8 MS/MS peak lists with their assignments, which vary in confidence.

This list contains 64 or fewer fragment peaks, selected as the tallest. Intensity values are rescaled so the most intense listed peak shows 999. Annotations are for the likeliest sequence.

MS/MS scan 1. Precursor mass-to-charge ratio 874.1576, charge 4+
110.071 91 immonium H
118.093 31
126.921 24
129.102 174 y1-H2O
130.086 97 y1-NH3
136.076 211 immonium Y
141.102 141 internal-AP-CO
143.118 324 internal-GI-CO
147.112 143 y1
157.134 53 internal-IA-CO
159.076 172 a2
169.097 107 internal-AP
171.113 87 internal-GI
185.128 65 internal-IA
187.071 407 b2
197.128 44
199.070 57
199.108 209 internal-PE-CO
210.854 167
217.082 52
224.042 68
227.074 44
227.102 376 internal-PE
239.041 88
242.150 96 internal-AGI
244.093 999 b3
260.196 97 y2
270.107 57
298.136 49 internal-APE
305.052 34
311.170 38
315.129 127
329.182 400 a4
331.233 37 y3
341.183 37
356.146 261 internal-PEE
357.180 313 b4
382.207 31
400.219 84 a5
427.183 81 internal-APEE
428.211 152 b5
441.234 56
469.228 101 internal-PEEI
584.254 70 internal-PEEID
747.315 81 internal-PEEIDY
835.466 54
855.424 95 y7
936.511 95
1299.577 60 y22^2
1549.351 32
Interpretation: DAGIAPEEIDYINAHGTSTYYNDKYETMAIK [fairly high]
Modified residues: none | Chemical formula: C154H229N37O54S | Calculated monoisotopic mass: 3492.6031 Da | Precursor mass error: -0.5 ppm | Species: Bacillus subtilis | Neutral mass: 3492.601 Da

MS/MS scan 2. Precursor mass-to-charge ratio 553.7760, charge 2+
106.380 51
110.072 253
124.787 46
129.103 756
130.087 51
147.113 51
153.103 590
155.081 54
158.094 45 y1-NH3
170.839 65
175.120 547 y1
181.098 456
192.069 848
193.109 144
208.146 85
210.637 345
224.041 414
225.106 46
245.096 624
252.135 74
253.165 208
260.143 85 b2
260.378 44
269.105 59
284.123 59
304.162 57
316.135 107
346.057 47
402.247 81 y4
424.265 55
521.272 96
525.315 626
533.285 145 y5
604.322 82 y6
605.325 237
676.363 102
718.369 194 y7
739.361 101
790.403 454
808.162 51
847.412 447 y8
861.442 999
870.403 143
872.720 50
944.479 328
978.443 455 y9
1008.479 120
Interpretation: KMENAMGLGR [high]
Modified residues: none | Chemical formula: C44H79N15O14S2 | Calculated monoisotopic mass: 1105.5372 Da | Precursor mass error: +0.2 ppm | Species: Bacillus subtilis | Neutral mass: 1105.537 Da

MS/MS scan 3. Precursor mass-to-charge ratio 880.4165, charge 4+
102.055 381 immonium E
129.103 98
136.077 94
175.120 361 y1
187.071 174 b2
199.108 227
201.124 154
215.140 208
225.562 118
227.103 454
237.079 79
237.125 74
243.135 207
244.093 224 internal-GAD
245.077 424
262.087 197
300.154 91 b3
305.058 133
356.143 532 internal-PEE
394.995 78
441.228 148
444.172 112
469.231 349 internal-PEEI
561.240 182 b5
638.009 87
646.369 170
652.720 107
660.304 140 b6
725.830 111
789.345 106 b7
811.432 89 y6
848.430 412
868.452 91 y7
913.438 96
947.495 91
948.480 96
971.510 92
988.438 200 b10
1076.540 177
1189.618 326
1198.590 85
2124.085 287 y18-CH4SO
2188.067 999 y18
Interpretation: DAINM(ox)VEAGADEVPEEIM(ox)LEAIMFGHEEIKR [low]; DAINM(ox)VEAGADEVPEEIMLEAIM(ox)FGHEEIKR [low]
The site of the modification is ambiguous.
Species: Bacillus subtilis | Neutral mass: 3517.637 Da

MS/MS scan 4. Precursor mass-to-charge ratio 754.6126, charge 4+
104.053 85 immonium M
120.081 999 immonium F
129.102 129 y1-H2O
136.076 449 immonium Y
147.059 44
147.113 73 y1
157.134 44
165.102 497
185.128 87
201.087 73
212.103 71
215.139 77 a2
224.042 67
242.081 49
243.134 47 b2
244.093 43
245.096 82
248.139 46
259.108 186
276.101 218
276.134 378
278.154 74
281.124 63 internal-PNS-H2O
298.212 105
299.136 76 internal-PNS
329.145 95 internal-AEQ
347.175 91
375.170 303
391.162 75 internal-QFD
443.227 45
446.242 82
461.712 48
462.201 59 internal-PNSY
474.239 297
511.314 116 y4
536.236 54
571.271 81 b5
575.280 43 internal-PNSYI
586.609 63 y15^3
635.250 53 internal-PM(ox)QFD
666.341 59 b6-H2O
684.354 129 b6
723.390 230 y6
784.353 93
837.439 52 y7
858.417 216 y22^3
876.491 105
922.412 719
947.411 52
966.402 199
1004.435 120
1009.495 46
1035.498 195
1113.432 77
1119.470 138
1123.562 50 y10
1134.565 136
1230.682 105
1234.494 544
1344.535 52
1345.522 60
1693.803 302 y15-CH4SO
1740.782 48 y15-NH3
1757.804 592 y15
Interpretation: ELAEQIPNSYIPM(ox)QFDNTANPDAHRK [fairly high]
Modified residues: oxidation on M13 | Chemical formula: C130H199N37O44S | Calculated monoisotopic mass: 3014.4192 Da | Precursor mass error: +0.7 ppm | Species: Bacillus subtilis | Neutral mass: 3014.421 Da

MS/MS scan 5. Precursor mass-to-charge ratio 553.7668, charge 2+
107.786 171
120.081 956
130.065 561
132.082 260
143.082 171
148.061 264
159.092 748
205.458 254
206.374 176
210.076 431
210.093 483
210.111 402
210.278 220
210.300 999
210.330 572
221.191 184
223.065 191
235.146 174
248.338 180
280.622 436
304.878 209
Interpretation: no peptide assigned
Neutral mass: 1105.519 Da

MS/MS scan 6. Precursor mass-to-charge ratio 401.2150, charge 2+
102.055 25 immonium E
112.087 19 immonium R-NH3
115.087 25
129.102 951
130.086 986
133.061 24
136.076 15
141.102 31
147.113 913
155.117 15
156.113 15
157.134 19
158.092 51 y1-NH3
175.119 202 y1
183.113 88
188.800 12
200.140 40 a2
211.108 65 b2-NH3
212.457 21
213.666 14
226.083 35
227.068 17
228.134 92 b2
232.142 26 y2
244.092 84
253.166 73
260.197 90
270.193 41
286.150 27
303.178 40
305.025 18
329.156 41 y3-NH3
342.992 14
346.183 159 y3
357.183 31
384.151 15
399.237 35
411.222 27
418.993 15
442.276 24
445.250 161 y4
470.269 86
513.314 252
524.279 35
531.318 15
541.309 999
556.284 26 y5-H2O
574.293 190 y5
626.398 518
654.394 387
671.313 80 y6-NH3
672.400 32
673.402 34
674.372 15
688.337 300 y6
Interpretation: INEVNGR [high]
Modified residues: none | Chemical formula: C32H56N12O12 | Calculated monoisotopic mass: 800.4141 Da | Precursor mass error: +1.7 ppm | Species: Bacillus subtilis | Neutral mass: 800.415 Da

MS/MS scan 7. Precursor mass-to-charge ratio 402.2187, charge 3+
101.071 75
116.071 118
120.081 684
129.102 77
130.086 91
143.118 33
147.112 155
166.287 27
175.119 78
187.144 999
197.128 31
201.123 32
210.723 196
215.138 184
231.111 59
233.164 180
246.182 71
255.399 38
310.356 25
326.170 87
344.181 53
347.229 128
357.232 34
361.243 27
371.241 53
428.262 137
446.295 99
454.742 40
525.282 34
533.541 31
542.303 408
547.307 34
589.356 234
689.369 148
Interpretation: unknown
Neutral mass: 1203.634 Da

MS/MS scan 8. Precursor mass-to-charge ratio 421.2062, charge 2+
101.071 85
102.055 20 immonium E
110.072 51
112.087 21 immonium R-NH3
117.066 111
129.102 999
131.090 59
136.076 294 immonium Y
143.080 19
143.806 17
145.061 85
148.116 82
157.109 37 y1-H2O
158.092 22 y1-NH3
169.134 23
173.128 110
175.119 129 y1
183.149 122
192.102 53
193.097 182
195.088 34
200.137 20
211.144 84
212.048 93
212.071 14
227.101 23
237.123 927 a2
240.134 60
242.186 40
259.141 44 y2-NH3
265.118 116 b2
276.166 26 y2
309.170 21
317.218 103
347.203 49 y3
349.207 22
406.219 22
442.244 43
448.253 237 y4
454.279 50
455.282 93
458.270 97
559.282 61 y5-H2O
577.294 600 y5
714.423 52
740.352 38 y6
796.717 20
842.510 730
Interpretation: TYETATR [high]
Modified residues: none | Chemical formula: C35H56N10O14 | Calculated monoisotopic mass: 840.3977 Da | Precursor mass error: +0.1 ppm | Species: Bacillus subtilis | Neutral mass: 840.398 Da

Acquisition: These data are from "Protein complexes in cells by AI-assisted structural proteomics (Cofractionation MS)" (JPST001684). Organism of origin: Bacillus subtilis subsp. subtilis str. 168. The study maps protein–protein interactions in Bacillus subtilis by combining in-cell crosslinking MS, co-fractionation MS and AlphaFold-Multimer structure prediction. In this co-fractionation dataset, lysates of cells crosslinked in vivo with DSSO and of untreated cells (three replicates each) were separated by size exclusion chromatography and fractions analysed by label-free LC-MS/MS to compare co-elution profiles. Digestion: trypsin. The mass spectrometer was Q Exactive.